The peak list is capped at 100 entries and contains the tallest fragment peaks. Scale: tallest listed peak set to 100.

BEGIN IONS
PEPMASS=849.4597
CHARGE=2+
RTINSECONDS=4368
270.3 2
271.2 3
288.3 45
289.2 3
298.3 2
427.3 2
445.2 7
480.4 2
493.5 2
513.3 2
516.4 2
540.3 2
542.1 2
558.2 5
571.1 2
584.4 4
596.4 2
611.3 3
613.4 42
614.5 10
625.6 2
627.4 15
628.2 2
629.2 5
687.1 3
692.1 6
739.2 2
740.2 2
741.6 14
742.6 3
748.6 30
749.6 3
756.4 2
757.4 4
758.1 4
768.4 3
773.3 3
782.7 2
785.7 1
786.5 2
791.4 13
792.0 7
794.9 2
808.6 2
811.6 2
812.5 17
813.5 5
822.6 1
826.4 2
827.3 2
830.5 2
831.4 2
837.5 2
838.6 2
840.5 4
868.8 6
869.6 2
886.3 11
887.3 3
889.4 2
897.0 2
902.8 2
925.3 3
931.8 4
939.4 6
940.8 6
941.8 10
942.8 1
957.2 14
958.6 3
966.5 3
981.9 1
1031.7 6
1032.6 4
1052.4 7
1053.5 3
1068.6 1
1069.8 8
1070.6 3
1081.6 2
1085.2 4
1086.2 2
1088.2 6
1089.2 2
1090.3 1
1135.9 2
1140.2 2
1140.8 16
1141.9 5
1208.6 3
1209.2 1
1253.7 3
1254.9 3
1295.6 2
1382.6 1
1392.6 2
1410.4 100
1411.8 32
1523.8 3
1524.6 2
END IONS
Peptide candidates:
* SDIEIAQEAKPLDIR, probability 0.99
Mods: none
Source protein: Formate--tetrahydrofolate ligase (fhs, A0A4P9C900)
Residues: 5-19
Species: Eubacterium maltosivorans
Order not shown by the fragments: S1-D2, P11-D13
Annotated peaks: 270.3 is y2-H2O | 271.2 is y2-NH3 | 288.3 is y2 | 445.2 is b4 | 540.3 is b5-H2O | 558.2 is b5 | 571.1 is y10++ | 596.4 is y5-NH3 | 611.3 is b6-H2O | 613.4 is y5 | 614.5 is y5 iso1 | 627.4 is y11++ | 692.1 is y12++ | 741.6 is y6 | 742.6 is y6 iso1 | 748.6 is y13++ | 757.4 is b7 | 812.5 is y7 | 813.5 is y7 iso1 | 886.3 is b8 | 887.3 is b8 iso1 | 939.4 is b9-H2O | 941.8 is y8 | 942.8 is y8 iso1 | 957.2 is b9 | 1069.8 is y9 | 1070.6 is y9 iso1 | 1140.8 is y10 | 1141.9 is y10 iso1 | 1253.7 is y11 | 1254.9 is y11 iso1 | 1392.6 is b13-H2O | 1410.4 is b13 | 1523.8 is b14 | 1524.6 is b14 iso1

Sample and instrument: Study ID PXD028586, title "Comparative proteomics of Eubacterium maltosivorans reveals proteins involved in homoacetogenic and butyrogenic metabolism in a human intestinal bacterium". Sample species: Eubacterium maltosivorans. The sample: material: cells; time: late exponential phase. Protease for the digest: trypsin. These are CID spectra acquired on LTQ Orbitrap. Expect fragment mass errors of up to 0.5 m/z.